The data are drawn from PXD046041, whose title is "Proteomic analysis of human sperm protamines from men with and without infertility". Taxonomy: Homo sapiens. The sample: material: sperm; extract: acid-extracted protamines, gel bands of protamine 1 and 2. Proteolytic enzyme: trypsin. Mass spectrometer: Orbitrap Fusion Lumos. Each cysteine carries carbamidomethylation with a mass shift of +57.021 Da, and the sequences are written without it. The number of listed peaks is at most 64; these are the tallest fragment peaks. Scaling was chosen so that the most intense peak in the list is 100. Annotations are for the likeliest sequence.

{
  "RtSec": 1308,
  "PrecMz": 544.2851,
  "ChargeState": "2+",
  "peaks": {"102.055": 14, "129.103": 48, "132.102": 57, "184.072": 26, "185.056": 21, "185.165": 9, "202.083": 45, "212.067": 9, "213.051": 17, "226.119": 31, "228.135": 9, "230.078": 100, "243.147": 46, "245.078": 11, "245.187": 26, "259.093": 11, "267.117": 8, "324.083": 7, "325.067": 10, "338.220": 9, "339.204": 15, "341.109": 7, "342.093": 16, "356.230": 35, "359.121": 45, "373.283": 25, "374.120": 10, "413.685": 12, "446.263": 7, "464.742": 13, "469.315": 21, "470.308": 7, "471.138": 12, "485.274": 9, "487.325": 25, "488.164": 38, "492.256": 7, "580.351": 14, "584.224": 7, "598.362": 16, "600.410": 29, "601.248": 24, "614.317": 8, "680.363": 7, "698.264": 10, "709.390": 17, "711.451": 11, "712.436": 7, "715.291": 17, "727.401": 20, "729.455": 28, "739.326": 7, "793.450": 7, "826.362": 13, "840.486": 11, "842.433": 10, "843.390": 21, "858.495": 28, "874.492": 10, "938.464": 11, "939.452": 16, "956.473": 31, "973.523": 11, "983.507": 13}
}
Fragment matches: {"y1+ +L": 132.102, "y2+ +L": 245.187, "y3+ +K": 373.283, "y4+ +N": 487.325, "y5+ +L": 600.410, "y6+ +E": 729.455, "y7+ +E": 858.495, "y8+ +D": 973.523, "b2+ +ND": 230.078, "b3+ +E": 359.121, "b4+ +E": 488.164, "b5+ +L": 601.248, "b6+ +N": 715.291, "b7+ +K": 843.390, "b8+ +L": 956.473, "y4-H2O+": 469.315, "y7-H2O+": 840.486, "b2-H2O+": 212.067, "b2-NH3+": 213.051, "b3-H2O+": 341.109, "b3-NH3+": 342.093, "b4-NH3+": 471.138, "b5-NH3+": 584.224, "b6-NH3+": 698.264, "b7-NH3+": 826.362, "b7-NH3++": 413.685, "b8-H2O+": 938.464, "b8-NH3+": 939.452, "a2+": 202.083, "internal LN": 228.135, "internal NK": 243.147, "internal DE": 245.078, "internal EE": 259.093, "internal LNK": 356.230, "internal DEE": 374.120, "internal ELNK": 485.274, "immonium E": 102.055}
Best candidate: NDEELNKLL
Confidence in the match: 99%
PTMs: none | Molecular formula: C46H78N12O18 | Calculated mass: 1086.5557 Da | Share of listed intensity explained: 70% | Bond coverage: 8 of 8 | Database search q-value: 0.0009 | Precursor neutral mass: 1086.556 Da | Residues whose order the peaks leave open: none